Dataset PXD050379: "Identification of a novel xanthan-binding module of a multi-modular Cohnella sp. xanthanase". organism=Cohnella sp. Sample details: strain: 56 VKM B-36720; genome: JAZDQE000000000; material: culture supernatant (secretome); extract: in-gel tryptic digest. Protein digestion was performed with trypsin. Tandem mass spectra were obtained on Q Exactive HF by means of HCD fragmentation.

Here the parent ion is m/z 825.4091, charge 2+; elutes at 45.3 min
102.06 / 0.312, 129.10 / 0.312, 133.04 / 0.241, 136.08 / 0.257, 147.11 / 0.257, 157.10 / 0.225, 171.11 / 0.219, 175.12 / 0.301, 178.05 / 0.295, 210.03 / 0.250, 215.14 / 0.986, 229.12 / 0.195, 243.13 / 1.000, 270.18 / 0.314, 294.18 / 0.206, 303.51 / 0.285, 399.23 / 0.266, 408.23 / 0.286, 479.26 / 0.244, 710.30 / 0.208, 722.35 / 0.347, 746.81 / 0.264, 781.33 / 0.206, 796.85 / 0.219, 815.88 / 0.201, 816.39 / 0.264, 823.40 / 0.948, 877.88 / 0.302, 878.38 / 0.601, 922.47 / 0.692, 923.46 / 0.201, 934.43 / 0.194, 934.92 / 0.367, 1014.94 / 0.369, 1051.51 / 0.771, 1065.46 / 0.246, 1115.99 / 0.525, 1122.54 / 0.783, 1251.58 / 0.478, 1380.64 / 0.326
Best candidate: LGVEEAEVTNEANFK (99%)
Precursor neutral mass: 1648.804 Da
Order not shown by the fragments: L1-G2, N10-E11
Fragment annotation:
102.06 / 0.312 (E immonium), 129.10 / 0.312 (y1-H2O), 133.04 / 0.241 (none), 136.08 / 0.257 (none), 147.11 / 0.257 (y1), 157.10 / 0.225 (int GV), 171.11 / 0.219 (b2), 175.12 / 0.301 (none), 178.05 / 0.295 (none), 210.03 / 0.250 (none), 215.14 / 0.986 (none), 229.12 / 0.195 (int VE), 243.13 / 1.000 (none), 270.18 / 0.314 (b3), 294.18 / 0.206 (y2), 303.51 / 0.285 (none), 399.23 / 0.266 (b4), 408.23 / 0.286 (y3), 479.26 / 0.244 (y4), 710.30 / 0.208 (none), 722.35 / 0.347 (y6), 746.81 / 0.264 (none), 781.33 / 0.206 (none), 796.85 / 0.219 (none), 815.88 / 0.201 (none), 816.39 / 0.264 (none), 823.40 / 0.948 (y7), 877.88 / 0.302 (none), 878.38 / 0.601 (none), 922.47 / 0.692 (y8), 923.46 / 0.201 (none), 934.43 / 0.194 (none), 934.92 / 0.367 (none), 1014.94 / 0.369 (none), 1051.51 / 0.771 (y9), 1065.46 / 0.246 (none), 1115.99 / 0.525 (none), 1122.54 / 0.783 (y10), 1251.58 / 0.478 (y11), 1380.64 / 0.326 (y12)